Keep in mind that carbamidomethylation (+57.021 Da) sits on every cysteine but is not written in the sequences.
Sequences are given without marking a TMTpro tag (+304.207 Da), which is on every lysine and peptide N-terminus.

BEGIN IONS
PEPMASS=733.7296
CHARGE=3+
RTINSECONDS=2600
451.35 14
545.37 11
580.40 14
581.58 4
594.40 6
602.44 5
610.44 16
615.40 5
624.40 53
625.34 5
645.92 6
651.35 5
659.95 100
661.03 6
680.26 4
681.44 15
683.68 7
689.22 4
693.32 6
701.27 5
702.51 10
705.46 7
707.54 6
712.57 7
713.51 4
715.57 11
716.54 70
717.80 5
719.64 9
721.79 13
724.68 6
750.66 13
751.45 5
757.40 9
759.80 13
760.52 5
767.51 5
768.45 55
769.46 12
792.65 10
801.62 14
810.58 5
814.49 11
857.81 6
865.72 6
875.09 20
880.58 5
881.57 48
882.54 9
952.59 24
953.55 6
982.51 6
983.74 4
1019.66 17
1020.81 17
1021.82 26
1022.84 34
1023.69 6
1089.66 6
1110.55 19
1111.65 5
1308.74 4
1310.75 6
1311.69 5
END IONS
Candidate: SMAYGPAQHAISTEK
Assignment confidence: 99%
PTMs: only the fixed ones
Intensity explained: 65%
Protein: 14 kDa phosphohistidine phosphatase (PHPT1, Q9NRX4)
Protein's organism: Homo sapiens
Neutral mass: 2198.167 Da
Termini: one end was not made by the enzyme
Residues whose order the peaks leave open: S1-A3, P6-A7
Labelled peaks:
* 451.35 = y1
* 580.40 = y2
* 681.44 = y3
* 768.45 = y4
* 881.57 = y5
* 952.59 = y6
* 1089.66 = y7
* 545.37 = y7++
* 693.32 = y10++
* 721.79 = y11++
* 594.40 = b3
* 757.40 = b4
* 814.49 = b5
* 982.51 = b7
* 1110.55 = b8
* 624.40 = b9++
* 659.95 = b10++
* 716.54 = b11++
* 759.80 = b12++
* 810.58 = b13++
* 875.09 = b14++
* 801.62 = b13-H2O++
* 581.58 = y2 13C
* 769.46 = y4 13C
* 882.54 = y5 13C
* 953.55 = y6 13C
* 1111.65 = b8 13C

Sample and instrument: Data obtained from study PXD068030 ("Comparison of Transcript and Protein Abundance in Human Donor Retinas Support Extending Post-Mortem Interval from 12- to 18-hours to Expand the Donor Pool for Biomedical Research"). Sampled organism(s): Homo sapiens. The sample: material: retina (macular punch inferior to fovea); mixed in multiplex: post-mortem interval 12 h and 18 h, 7 donors; fraction: high pH fraction 27% acetonitrile. Peptides were produced with trypsin as the protease. Precursors were fragmented using CID; instrument: Orbitrap Eclipse. Low-resolution MS/MS; allow 0.5 m/z on fragment masses.